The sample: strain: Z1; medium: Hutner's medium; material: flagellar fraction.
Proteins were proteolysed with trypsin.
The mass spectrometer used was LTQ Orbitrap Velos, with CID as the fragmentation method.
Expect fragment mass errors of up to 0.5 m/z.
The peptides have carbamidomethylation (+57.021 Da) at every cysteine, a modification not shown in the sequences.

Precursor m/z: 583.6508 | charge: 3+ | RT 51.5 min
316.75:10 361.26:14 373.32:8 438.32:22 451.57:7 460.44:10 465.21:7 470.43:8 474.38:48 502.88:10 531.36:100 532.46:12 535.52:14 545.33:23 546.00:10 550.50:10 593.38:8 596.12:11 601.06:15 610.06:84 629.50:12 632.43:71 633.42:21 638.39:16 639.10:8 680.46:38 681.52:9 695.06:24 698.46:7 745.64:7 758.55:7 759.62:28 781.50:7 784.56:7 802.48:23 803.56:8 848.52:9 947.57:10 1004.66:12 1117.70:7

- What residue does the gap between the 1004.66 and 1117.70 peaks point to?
  The distance between the peaks is 113.04, which fits the residue mass of leucine or isoleucine (L/I), 113.08.

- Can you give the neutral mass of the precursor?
  Taking the proton mass 1.00728 off the m/z and then multiplying by 3 gives 1747.931 Da.

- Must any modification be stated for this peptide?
  Negative.

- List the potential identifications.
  {"SKGPFYPAVGITGLEGR": "99%"}

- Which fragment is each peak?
  y6(2+) at 316.75, y3 at 361.26, y7(2+) at 373.32, y9(2+) at 451.57, y4 at 474.38, b10(2+) at 502.88, y5 at 531.36, y5 13C at 532.46, y11(2+) at 535.52, b11-H2O(2+) at 550.50, b12-H2O(2+) at 601.06, b12(2+) at 610.06, b13-H2O(2+) at 629.50, y6 at 632.43, y6 13C at 633.42, b13(2+) at 638.39, b6 at 680.46, b6 13C at 681.52, b14(2+) at 695.06, y7 at 745.64, y15-H2O(2+) at 758.55, b15(2+) at 759.62, y8-H2O at 784.56, y8 at 802.48, y8 13C at 803.56, b8 at 848.52, b9 at 947.57, b10 at 1004.66, b11 at 1117.70